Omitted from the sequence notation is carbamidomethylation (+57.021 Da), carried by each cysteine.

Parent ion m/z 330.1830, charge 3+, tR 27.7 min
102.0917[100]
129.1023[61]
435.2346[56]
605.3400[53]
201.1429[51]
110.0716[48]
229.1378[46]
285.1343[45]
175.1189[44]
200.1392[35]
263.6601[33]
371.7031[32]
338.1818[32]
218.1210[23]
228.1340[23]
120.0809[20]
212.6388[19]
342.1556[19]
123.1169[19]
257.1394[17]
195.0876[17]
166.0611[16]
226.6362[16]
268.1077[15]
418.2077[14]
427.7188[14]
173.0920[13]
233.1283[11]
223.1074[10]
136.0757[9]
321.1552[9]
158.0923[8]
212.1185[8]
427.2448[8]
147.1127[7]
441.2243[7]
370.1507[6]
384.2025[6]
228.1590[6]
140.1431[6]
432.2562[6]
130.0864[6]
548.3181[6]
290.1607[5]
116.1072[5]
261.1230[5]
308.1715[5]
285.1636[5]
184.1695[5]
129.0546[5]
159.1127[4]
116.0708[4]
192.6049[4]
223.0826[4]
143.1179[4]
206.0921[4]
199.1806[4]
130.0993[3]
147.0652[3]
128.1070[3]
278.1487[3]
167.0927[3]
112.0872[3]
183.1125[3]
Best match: VFHGLPYR
Confidence in the match: very high
Elemental formula: C48H69N13O10
Share of listed intensity explained: 37%
Residues the ladder does not order: V1-F2
Annotated peaks: 110.0716 imm H, 112.0872 imm R-NH3, 120.0809 imm F, 136.0757 imm Y, 158.0923 y1-NH3, 175.1189 y1, 192.6049 b3++, 218.1210 y3++, 308.1715 int. HGL, 321.1552 y2-NH3, 338.1818 y2, 342.1556 int. FHG, 371.7031 y6++, 384.2025 b3, 418.2077 y3-NH3, 435.2346 y3, 441.2243 b4, 548.3181 y4, 605.3400 y5

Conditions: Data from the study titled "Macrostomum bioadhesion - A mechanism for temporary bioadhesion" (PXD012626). Taxonomy: Macrostomum lignano. The sample: strain: DV1; material: adhesive footprints. Protein cleavage by trypsin. The spectra come from Q Exactive, and fragmentation was by HCD.